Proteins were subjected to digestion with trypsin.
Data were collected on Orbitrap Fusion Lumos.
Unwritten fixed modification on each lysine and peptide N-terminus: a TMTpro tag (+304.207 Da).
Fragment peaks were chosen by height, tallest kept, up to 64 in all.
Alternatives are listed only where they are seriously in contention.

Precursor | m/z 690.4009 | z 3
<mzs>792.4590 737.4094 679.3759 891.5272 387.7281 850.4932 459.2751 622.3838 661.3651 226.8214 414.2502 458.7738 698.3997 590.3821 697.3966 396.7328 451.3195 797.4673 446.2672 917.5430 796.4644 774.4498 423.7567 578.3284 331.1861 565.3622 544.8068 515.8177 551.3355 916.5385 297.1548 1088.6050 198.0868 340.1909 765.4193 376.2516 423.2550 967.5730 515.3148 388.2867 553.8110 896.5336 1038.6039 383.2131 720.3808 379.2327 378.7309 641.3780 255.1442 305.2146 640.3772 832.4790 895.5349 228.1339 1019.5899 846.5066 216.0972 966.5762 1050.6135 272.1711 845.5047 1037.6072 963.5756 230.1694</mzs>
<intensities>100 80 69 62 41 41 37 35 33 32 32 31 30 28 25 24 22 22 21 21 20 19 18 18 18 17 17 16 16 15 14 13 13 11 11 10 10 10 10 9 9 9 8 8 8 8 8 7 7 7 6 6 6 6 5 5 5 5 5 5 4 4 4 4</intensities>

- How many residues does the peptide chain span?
  14 residues.

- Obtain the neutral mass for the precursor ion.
  2068.181 Da [(m/z − 1.00728) × 3].

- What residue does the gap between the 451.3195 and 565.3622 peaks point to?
  The spacing comes out at 114.0427. That corresponds to asparagine (N), residue mass 114.0429.

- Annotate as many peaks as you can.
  [(451.3195, "y1+ +K"), (565.3622, "y2+ +N"), (622.3838, "y3+ +G"), (737.4094, "y4+ +N(deam)"), (850.4932, "y5+ +L"), (963.5756, "y6+ +L"), (1050.6135, "y7+ +S"), (376.2516, "b1+ +A"), (578.3284, "b3+ +AM"), (679.3759, "b4+ +T"), (792.4590, "b5+ +L"), (891.5272, "b6+ +V"), (1019.5899, "b7+ +Q"), (720.3808, "y4-NH3+"), (661.3651, "b4-H2O+"), (774.4498, "b5-H2O+"), (1088.6050, "b8-H2O+"), (198.0868, "internal QS-H2O"), (216.0972, "internal QS"), (228.1339, "internal VQ"), (305.2146, "intact tag")]

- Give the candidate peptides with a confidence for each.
  AAMTLVQSLLN(deam)GNK
Chance of being right: 99%

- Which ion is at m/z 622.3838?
  That peak, m/z 622.3838, is y3+: the last 3 residues (GNK), charge 1+.

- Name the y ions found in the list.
  y1, y2, y3, y4, y5, y6 and y7.

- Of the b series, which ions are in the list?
  b1, b3, b4, b5, b6 and b7.

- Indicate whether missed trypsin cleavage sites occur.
  No missed cleavages.